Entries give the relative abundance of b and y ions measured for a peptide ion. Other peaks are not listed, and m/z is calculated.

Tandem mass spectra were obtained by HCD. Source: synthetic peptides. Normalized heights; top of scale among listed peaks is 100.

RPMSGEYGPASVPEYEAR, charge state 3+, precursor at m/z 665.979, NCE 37
175.119	8	y1
246.156	12	y2
382.682	15	y6²⁺
439.695	6	b8²⁺
488.221	4	b9²⁺
523.740	2	b10²⁺
538.262	19	y4
658.298	22	b6
667.305	12	y5
764.357	100	y6
821.361	11	b7
863.426	6	y7
878.383	54	b8
950.458	14	y8
1021.495	7	y9
1046.472	4	b10
1118.548	4	y10
1133.504	7	b11
1232.573	1	b12

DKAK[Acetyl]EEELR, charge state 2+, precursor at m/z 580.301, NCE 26
175.119	11	y1
244.129	28	b2
288.203	41	y2
315.166	16	b3
417.246	10	y3
423.222	2	y6²⁺
458.740	5	y7²⁺
485.272	17	b4
522.788	62	y8²⁺
546.288	20	y4
614.314	8	b5
675.331	42	y5
743.357	4	b6
845.436	51	y6
872.400	16	b7
916.473	100	y7
985.484	4	b8

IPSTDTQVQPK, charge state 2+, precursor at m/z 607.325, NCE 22
211.144	8	b2
244.166	13	y2
298.176	2	b3
372.224	3	y3
399.224	1	b4
502.256	2	y9²⁺
514.251	3	b5
550.783	100	y10²⁺
700.399	4	y6
815.426	4	y7
842.425	2	b8
916.473	4	y8
970.484	7	b9
1003.505	14	y9
1100.558	4	y10

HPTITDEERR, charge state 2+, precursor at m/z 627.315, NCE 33
175.119	37	y1
235.119	85	b2
331.220	14	y2
460.263	10	y3
510.259	17	y8²⁺
540.259	11	b9²⁺
558.786	100	y9²⁺
589.305	18	y4
665.325	8	b6
805.380	6	y6
918.464	6	y7
1019.512	13	y8
1079.512	13	b9
1116.564	15	y9